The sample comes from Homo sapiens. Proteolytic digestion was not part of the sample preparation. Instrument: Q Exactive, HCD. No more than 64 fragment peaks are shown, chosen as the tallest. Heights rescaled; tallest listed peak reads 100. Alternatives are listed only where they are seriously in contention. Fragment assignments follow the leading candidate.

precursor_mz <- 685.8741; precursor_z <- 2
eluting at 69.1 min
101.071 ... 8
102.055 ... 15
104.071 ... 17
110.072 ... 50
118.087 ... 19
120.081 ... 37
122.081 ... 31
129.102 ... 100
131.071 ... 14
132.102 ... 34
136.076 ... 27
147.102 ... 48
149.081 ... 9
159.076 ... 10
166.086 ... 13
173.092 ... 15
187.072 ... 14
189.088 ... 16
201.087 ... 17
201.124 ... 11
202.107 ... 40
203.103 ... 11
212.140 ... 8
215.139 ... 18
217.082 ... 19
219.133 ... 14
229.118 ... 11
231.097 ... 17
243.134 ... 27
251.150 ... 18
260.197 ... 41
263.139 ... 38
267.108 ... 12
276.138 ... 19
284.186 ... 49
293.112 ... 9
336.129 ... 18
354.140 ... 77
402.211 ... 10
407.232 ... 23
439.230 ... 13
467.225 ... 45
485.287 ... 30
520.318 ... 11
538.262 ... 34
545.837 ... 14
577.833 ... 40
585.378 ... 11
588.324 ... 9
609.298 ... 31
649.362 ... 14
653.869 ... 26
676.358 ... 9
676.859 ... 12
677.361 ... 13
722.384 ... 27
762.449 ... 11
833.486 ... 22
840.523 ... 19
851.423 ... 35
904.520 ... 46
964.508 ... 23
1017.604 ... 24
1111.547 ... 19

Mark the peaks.
imm. E (102.06) | imm. H (110.07) | y1 (132.10) | a2 (189.09) | internal IE-CO (215.14) | b2 (217.08) | internal IE (243.13) | internal HL (251.15) | y2 (260.20) | internal EH (267.11) | internal M[Oxidation]K (276.14) | b3-H2O (336.13) | b3 (354.14) | y3 (407.23) | a4 (439.23) | b4 (467.23) | y4 (520.32) | b5 (538.26) | y10-CH4SO²⁺ (545.84) | y10²⁺ (577.83) | b6 (609.30) | y5 (649.36) | precursor-CH4SO²⁺ (653.87) | precursor-H2O²⁺ (676.86) | precursor-NH3²⁺ (677.36) | b7 (722.38) | y6 (762.45) | y7 (833.49) | y8-CH4SO (840.52) | b8 (851.42) | y8 (904.52) | b9 (964.51) | y9 (1017.60) | b10 (1111.55)

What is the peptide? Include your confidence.
SEHLAAIEIM[Oxidation]KL
ID confidence: 99%

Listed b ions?
b2, b3, b4, b5, b6, b7, b8, b9 and b10.

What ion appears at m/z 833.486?
m/z 833.486, ion y7, the last 7 residues (AIEIMKL), charge 1+.

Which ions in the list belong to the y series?
y1, y2, y3, y4, y5, y6, y7, y8, y9 and y10.